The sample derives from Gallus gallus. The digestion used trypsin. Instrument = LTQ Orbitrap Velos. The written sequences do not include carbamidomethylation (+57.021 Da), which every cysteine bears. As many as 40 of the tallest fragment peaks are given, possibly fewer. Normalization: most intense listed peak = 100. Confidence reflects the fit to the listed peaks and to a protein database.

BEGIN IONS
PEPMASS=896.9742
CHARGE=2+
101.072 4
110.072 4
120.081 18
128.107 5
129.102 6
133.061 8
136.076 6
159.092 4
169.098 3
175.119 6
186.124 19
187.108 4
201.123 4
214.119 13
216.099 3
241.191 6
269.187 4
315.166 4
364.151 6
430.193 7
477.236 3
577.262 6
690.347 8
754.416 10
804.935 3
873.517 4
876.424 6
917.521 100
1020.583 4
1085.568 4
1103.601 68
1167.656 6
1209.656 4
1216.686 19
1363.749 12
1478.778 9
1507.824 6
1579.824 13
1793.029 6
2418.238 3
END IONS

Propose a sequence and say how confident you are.
NVTDFLWPFQLSVAR (confidence 99%)

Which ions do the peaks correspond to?
ion	m/z
y8	917.52
y9	1103.60
y10	1216.69
a2	186.12
immonium F	120.08
b2	214.12
y13	1579.82
y11	1363.75
y12	1478.78
b6	690.35
b4	430.19
y1	175.12
b7	876.42
b5	577.26
internal TDF	364.15
b3	315.17
immonium Q	101.07
immonium W	159.09
internal VT	201.12
internal SV	187.11
internal SV-H2O	169.10
internal TDFL	477.24